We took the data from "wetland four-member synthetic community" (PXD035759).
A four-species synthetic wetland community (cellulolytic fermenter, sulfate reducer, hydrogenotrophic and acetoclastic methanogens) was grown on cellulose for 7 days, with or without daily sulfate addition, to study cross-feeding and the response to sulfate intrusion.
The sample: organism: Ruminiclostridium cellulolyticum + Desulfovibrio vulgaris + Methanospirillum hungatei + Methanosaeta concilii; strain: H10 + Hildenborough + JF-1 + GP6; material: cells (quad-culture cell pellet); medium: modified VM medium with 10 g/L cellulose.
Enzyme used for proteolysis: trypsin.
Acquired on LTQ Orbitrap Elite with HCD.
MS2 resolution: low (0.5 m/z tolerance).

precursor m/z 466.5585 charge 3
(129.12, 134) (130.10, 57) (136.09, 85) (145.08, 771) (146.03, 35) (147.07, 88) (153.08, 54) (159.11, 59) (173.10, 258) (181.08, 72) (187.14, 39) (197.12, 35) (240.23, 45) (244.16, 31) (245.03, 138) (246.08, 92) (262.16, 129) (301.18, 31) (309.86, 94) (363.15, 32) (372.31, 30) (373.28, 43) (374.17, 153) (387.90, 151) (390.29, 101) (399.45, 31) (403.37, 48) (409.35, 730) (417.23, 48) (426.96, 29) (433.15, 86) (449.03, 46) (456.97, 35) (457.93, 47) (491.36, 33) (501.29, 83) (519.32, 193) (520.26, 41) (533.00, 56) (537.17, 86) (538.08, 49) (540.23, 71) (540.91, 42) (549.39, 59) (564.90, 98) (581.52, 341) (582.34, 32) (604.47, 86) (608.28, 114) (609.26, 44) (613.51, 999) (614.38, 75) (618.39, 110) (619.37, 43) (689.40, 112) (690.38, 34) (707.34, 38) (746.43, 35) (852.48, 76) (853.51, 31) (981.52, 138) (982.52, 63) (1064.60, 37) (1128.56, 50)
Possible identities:
  TAPM[Oxidation]EYAVEKDK [very strong]
Elemental formula: C60H96N14O22S | Calculated monoisotopic mass: 1396.6544 Da | Explained intensity: 68% | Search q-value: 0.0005 | From protein: Peptidase C39-like domain-containing protein (Ccel_2796, B8I7M2) | Protein positions: 131-142 | Organism: Ruminiclostridium cellulolyticum | Observed mass: 1396.654 Da | Termini: one end was not made by the enzyme
Identified fragments: {"129.12": "y1-H2O", "136.09": "immonium Y", "145.08": "a2", "147.07": "y1", "173.10": "b2", "244.16": "y2-H2O", "262.16": "y2", "309.86": "y5 2+", "372.31": "y3-H2O", "373.28": "y3-NH3", "390.29": "y3", "409.35": "y10 3+", "417.23": "b4", "433.15": "y11 3+", "491.36": "y8 2+", "501.29": "y4-H2O", "519.32": "y4", "520.26": "y4 M+1", "564.90": "y9 2+", "604.47": "y10-H2O 2+", "613.51": "y10 2+", "618.39": "y5", "619.37": "y5 M+1", "689.40": "y6", "690.38": "y6 M+1", "852.48": "y7", "853.51": "y7 M+1", "981.52": "y8", "982.52": "y8 M+1", "1128.56": "y9"}